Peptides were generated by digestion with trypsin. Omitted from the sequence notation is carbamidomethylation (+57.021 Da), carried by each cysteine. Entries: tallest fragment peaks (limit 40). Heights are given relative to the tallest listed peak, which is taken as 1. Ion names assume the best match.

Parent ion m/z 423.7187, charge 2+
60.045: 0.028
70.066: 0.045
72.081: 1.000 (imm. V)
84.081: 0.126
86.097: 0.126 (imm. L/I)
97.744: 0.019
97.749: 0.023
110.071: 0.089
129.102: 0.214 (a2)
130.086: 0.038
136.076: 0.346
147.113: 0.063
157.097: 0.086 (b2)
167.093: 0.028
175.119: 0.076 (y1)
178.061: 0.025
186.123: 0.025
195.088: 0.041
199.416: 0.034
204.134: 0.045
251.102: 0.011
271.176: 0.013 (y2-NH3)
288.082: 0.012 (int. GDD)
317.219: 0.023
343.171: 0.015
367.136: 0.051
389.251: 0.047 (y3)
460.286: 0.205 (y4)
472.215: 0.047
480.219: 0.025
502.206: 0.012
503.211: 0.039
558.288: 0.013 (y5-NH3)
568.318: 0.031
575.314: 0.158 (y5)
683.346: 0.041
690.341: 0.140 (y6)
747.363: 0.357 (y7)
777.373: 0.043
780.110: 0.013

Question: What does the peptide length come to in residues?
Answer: It contains 8 residues.

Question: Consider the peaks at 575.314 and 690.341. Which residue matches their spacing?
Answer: The gap is 115.027, which matches aspartate (D), residue mass 115.027.

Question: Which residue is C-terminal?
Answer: Arginine (R).

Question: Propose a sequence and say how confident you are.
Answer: VGDDATLR
Confidence in the match: confident, 99%

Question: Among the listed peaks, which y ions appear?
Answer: y1, y3, y4, y5, y6 and y7.

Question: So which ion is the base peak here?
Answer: The ion imm. V gives the peak at m/z 72.081; it corresponds to the immonium ion of valine.